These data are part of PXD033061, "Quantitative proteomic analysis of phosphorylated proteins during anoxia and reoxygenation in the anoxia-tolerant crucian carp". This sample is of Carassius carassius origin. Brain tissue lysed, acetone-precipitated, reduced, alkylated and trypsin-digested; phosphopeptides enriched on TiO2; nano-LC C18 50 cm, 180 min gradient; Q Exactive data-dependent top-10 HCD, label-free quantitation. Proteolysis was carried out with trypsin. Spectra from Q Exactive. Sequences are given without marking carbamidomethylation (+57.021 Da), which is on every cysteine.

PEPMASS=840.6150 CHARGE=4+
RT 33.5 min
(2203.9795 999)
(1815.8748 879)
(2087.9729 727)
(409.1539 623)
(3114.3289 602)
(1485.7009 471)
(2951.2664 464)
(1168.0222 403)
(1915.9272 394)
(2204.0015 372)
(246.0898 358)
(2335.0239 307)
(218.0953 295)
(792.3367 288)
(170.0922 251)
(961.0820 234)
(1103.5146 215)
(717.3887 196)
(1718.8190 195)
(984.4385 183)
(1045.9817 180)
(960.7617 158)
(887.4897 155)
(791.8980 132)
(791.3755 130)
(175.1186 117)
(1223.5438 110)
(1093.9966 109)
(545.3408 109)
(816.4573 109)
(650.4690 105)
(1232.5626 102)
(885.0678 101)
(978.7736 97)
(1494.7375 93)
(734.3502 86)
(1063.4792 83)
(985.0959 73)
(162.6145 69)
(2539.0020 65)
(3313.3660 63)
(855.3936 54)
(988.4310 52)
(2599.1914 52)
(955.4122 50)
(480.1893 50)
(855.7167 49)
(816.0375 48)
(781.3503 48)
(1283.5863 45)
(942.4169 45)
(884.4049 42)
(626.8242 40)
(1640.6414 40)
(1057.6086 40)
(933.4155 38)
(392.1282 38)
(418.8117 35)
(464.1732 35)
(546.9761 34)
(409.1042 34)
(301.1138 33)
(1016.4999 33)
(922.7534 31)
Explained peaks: 175.12 -> y1 +R; 545.34 -> y4 +ELK; 717.39 -> y6 +GD; 816.46 -> y7 +V; 887.49 -> y8 +A; 626.82 -> y13++; 1494.74 -> y16 +GGQ; 791.38 -> y17++ +S; 1718.82 -> y18 +H; 1815.87 -> y19 +P; 1016.50 -> y21++ +DT; 2204.00 -> y23 +N(deam)G; 2335.02 -> y24 +M; 1168.02 -> y24++; 855.39 -> y26+++ +TQ; 884.40 -> y27+++ +S; 922.75 -> y28+++ +D; 960.76 -> y30+++ +GG; 2951.27 -> y31 +A; 984.44 -> y31+++; 3114.33 -> y32 +Y; 246.09 -> b2 +NM; 409.15 -> b3 +Y; 480.19 -> b4 +A; 1094.00 -> y23-NH3++; 1223.54 -> y25-NH3++; 392.13 -> b3-NH3; 218.10 -> a2; 301.11 -> int. AGGD
Putative peptide: NMYAGGDSTQMN(deam)GDTPHSGGQGGGGHAVGDELKR - very likely
Modifications: deamidation on N12
Chemical formula: C134H207N45O53S2
Error: -0.5 ppm
Matched intensity: 54%
Cleavages seen: 19 of 33
Observed mass: 3358.431 Da